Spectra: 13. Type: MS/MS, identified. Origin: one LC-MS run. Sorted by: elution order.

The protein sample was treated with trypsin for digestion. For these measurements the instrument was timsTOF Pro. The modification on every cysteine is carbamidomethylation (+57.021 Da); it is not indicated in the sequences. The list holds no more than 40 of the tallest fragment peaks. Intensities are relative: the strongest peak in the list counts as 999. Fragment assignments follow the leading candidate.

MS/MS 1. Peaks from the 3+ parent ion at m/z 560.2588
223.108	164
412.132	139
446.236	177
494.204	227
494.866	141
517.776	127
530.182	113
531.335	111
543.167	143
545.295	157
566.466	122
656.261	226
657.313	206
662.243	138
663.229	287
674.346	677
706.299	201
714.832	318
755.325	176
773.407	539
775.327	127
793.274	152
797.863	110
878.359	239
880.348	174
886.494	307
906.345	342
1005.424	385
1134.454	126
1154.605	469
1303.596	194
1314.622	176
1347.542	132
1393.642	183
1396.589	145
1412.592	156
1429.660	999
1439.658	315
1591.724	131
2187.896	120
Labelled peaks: 446.236 y(4); 545.295 y(5) +V; 674.346 y(6) +E; 773.407 y(7) +V; 886.494 y(8) +L; 1154.605 y(10) +HM; 1314.622 y(11) +C; 714.832 y(12)++ +N; 1591.724 y(13) +Y; 662.243 b(5); 793.274 b(6) +M; 906.345 b(7) +L; 1005.424 b(8) +V; 1134.454 b(9) +E; 657.313 y(6)-NH3; 494.204 b(8)-H2O++; 223.108 a(2); 878.359 a(7)
Proposed sequence: SYNCHMLVEVNQGK, probability 99%
Modifications: only the fixed ones
Chemical formula: C70H111N21O23S2
Precursor mass error: -3.4 ppm
Cleavages seen: 10 of 13

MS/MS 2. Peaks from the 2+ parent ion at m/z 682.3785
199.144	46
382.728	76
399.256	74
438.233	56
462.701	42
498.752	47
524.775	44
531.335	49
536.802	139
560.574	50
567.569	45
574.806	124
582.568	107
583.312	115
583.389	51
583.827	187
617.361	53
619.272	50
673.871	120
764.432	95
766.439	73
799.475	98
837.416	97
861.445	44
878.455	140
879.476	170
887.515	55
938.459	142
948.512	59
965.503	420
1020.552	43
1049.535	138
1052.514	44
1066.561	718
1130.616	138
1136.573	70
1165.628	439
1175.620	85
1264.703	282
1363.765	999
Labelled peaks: 617.361 y(6); 764.432 y(7) +F; 382.728 y(7)++; 965.503 y(9) +SN; 1066.561 y(10) +T; 1165.628 y(11) +V; 583.312 y(11)++; 1264.703 y(12) +V; 199.144 b(2) +VV; 399.256 b(4) +VT; 861.445 y(8)-NH3; 1049.535 y(10)-NH3; 524.775 y(10)-H2O++; 574.806 y(11)-NH3++; 673.871 parent-NH3++; 1363.765 parent
Proposed sequence: VVVTSNFSLRGGK, probability 99%
Modifications: none
Chemical formula: C60H102N18O18
Precursor mass error: -14.3 ppm
Cleavages seen: 6 of 12

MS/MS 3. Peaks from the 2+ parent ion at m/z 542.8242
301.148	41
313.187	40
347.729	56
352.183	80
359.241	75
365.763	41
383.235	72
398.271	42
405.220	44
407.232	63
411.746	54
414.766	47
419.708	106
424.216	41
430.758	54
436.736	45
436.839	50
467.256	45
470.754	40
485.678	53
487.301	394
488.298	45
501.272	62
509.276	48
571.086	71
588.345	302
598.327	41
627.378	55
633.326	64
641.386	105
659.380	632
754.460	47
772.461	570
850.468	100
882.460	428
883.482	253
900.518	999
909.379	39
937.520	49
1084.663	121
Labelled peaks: 359.241 y(3) +AIR; 487.301 y(4) +Q; 588.345 y(5) +T; 659.380 y(6) +A; 772.461 y(7) +L; 900.518 y(8) +Q; 313.187 b(3) +AIQ; 754.460 y(7)-H2O; 883.482 y(8)-NH3; 301.148 internal ATQ
Proposed sequence: AIQLATQAIR, probability 99%
Modifications: none
Chemical formula: C47H85N15O14
Precursor mass error: -5.7 ppm
Cleavages seen: 6 of 9

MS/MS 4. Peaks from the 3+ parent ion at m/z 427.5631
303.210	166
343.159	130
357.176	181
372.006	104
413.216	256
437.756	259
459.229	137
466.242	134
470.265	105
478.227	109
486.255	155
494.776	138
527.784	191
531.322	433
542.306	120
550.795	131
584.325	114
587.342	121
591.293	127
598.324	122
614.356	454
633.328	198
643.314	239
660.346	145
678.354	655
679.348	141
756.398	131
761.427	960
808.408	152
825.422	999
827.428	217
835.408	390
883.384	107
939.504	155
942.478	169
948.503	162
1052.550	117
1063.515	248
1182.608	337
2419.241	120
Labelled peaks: 303.210 y(2) +RK; 531.322 y(4) +LD; 678.354 y(5) +M[Oxidation]; 825.422 y(6) +F; 413.216 y(6)++; 1052.550 y(8) +NI; 591.293 y(9)++ +E; 343.159 b(3) +VEN; 614.356 y(5)-CH4SO; 660.346 y(5)-H2O; 761.427 y(6)-CH4SO; 357.176 internal ENI
Proposed sequence: VENIFM[Oxidation]LDRK, probability 99%
Modifications: oxidation on M6
Chemical formula: C56H93N15O17S
Precursor mass error: +6.2 ppm
Cleavages seen: 7 of 9

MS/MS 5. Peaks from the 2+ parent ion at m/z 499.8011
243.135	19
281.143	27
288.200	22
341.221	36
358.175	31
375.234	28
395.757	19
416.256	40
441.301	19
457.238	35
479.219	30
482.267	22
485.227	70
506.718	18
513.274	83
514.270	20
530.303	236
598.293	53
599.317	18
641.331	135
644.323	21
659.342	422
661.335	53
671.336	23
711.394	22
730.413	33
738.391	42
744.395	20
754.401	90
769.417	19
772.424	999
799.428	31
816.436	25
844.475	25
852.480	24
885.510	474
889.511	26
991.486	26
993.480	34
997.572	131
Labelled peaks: 288.200 y(2) +LR; 416.256 y(3) +Q; 530.303 y(4) +N; 659.342 y(5) +E; 772.424 y(6) +L; 885.510 y(7) +L; 711.394 b(6); 513.274 y(4)-NH3; 641.331 y(5)-H2O; 754.401 y(6)-H2O
Proposed sequence: ILLENQLR, probability 99%
Modifications: none
Chemical formula: C44H79N13O13
Precursor mass error: -4.4 ppm
Cleavages seen: 6 of 7

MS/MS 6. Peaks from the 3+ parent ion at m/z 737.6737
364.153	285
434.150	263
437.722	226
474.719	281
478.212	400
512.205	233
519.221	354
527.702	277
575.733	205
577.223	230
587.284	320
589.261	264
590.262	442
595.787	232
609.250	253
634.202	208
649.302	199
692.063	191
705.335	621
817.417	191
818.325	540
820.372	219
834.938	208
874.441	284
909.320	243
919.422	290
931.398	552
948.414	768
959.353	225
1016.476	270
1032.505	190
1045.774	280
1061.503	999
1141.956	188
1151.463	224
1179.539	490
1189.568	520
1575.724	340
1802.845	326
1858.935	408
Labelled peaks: 478.212 y(4); 705.335 y(6) +QV; 948.414 y(8) +EN; 474.719 y(8)++; 1061.503 y(9) +I; 1189.568 y(10) +Q; 589.261 b(6); 909.320 b(8) +CC; 931.398 y(8)-NH3; 434.150 internal CCI
Proposed sequence: M[Oxidation]IEAGACCIQIENQVSDEK, probability 90%
Modifications: oxidation on M1
Chemical formula: C88H147N25O35S3
Precursor mass error: +15.3 ppm
Cleavages seen: 7 of 18
Likely also present: AYASSGVDPAIM[Oxidation]GTGPICATQK (3+), giving 817.417 y(7); 874.441 y(8); 1032.505 y(10); 1179.539 y(11)

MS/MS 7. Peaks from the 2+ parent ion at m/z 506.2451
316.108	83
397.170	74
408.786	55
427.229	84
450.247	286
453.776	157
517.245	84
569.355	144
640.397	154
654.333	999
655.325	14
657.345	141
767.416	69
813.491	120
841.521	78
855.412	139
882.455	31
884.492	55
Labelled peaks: 450.247 y(4); 654.333 y(6) +GF; 767.416 y(7) +I; 882.455 y(8) +D; 397.170 b(4)-H2O
Proposed sequence: EDIGFAGFR, probability 99%
Modifications: none
Chemical formula: C46H66N12O14
Precursor mass error: -6.4 ppm
Cleavages seen: 4 of 8

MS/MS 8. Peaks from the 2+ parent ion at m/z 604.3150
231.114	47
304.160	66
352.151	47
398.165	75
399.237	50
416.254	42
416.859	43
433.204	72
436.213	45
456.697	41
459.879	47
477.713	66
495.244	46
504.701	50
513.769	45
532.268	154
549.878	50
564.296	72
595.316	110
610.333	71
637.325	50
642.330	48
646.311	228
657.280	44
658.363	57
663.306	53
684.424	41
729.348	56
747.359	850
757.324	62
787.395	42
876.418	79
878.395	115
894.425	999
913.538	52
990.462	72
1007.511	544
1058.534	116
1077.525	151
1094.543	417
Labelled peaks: 304.160 y(2) +ER; 433.204 y(3) +E; 532.268 y(4) +V; 646.311 y(5) +N; 747.359 y(6) +T; 894.425 y(7) +F; 1007.511 y(8) +L; 1094.543 y(9) +S; 729.348 y(6)-H2O; 876.418 y(7)-H2O; 1077.525 y(9)-NH3; 595.316 parent-H2O++
Proposed sequence: LSLFTNVEER, probability 99%
Modifications: none
Chemical formula: C53H86N14O18
Precursor mass error: -7.5 ppm
Cleavages seen: 8 of 9

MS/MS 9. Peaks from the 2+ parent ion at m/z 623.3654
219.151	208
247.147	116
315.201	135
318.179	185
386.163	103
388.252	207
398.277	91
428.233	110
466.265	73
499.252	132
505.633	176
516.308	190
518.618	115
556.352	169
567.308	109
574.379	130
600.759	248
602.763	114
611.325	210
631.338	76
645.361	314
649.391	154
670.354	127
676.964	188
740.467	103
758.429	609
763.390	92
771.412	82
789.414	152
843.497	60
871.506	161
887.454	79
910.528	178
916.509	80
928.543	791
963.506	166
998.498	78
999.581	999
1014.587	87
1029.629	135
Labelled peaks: 388.252 y(4); 516.308 y(5) +Q; 645.361 y(6) +E; 758.429 y(7) +L; 871.506 y(8) +L; 928.543 y(9) +G; 999.581 y(10) +A; 247.147 b(2) +VF; 318.179 b(3) +A; 910.528 y(9)-H2O; 219.151 a(2); 386.163 internal EQGA
Proposed sequence: VFAGLLEQGAIK, probability 99%
Modifications: none
Chemical formula: C58H96N14O16
Precursor mass error: +2.7 ppm
Cleavages seen: 7 of 11

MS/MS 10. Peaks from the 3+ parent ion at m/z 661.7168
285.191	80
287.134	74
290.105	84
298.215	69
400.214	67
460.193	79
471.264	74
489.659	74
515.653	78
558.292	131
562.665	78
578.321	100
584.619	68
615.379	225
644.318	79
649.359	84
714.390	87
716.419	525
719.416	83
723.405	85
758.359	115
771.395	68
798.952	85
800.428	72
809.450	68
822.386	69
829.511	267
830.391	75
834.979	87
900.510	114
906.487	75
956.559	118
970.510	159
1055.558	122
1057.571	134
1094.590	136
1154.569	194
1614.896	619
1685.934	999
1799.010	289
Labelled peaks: 615.379 y(7); 716.419 y(8) +T; 829.511 y(9) +L; 1614.896 y(17); 1685.934 y(18) +A; 1799.010 y(19) +I; 956.559 y(20)++ +L; 298.215 b(3) +ALI; 1055.558 b(11); 578.321 y(12)-NH3++; 714.390 y(15)-NH3++; 798.952 y(17)-H2O++; 287.134 internal TAGG
Proposed sequence: ALIAGISKGDEVLTAGGILGK, probability 90%
Modifications: none
Chemical formula: C88H155N23O28
Precursor mass error: -6.4 ppm
Cleavages seen: 8 of 20

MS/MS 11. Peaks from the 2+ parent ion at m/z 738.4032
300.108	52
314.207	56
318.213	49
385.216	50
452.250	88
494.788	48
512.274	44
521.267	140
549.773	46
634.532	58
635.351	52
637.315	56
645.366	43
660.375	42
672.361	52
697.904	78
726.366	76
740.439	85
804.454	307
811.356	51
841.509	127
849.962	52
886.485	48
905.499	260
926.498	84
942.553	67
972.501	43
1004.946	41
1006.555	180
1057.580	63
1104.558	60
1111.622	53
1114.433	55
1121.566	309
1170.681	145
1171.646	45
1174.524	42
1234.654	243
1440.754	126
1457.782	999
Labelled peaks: 521.267 y(5); 804.454 y(8) +GLL; 905.499 y(9) +T; 1006.555 y(10) +T; 1121.566 y(11) +D; 1234.654 y(12) +L; 942.553 y(10)-CH4SO; 1057.580 y(11)-CH4SO; 1104.558 y(11)-NH3; 452.250 b(4)-H2O
Proposed sequence: QILDTTGLLGM[Oxidation]IGK, probability 90%
Modifications: oxidation on M11
Chemical formula: C64H114N16O21S
Precursor mass error: -9.9 ppm
Cleavages seen: 6 of 13

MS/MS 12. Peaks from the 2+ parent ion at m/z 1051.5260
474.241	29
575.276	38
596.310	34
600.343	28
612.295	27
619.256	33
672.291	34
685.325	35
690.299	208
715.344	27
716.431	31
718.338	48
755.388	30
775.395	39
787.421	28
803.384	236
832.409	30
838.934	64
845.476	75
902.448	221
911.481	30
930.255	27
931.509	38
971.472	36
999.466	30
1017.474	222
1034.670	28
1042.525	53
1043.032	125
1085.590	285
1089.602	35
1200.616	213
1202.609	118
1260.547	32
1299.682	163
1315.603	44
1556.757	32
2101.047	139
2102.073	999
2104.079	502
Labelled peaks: 716.431 y(8); 931.509 y(11) +SGA; 1085.590 y(13) +PG; 1200.616 y(14) +D; 1299.682 y(15) +V; 575.276 b(6); 690.299 b(7) +D; 803.384 b(8) +L; 902.448 b(9) +V; 1017.474 b(10) +D; 1315.603 b(14); 1556.757 b(17) +AGL; 755.388 y(17)-H2O++; 672.291 b(7)-H2O; 999.466 b(10)-H2O; 775.395 a(8); 1042.525 parent-H2O++; 1043.032 parent-NH3++
Proposed sequence: LADAGFDLVDPGSGAGLSGAIAK, probability 90%
Modifications: none
Chemical formula: C92H148N24O32
Precursor mass error: -15.1 ppm
Cleavages seen: 9 of 22

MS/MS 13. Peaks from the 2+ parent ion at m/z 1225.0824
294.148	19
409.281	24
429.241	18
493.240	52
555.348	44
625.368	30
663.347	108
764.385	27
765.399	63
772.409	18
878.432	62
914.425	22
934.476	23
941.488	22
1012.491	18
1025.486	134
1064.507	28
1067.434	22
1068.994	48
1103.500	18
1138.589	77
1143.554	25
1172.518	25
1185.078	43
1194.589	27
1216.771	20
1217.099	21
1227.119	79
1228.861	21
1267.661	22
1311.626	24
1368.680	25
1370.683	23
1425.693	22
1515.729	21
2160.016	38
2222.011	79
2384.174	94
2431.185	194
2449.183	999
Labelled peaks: 294.148 y(2) +M[Oxidation]K; 493.240 y(4) +AQ; 663.347 y(6) +GI; 764.385 y(7) +T; 878.432 y(8) +N; 1138.589 y(10) +LF; 1368.680 y(12) +TE; 1515.729 y(13) +M[Oxidation]; 555.348 b(5); 934.476 b(8) +SEY; 1311.626 b(11) +M[Oxidation]TE; 429.241 y(4)-CH4SO; 1103.500 y(19)-NH3++; 409.281 b(4)-H2O; 625.368 b(6)-NH3; 1064.507 b(9)-NH3; 2449.183 parent
Proposed sequence: LISLQSEYM[Oxidation]TELFNTGIAQM[Oxidation]K, probability 90%
Modifications: oxidation on M9 and oxidation on M20
Chemical formula: C107H173N25O36S2
Precursor mass error: -16.9 ppm
Cleavages seen: 9 of 20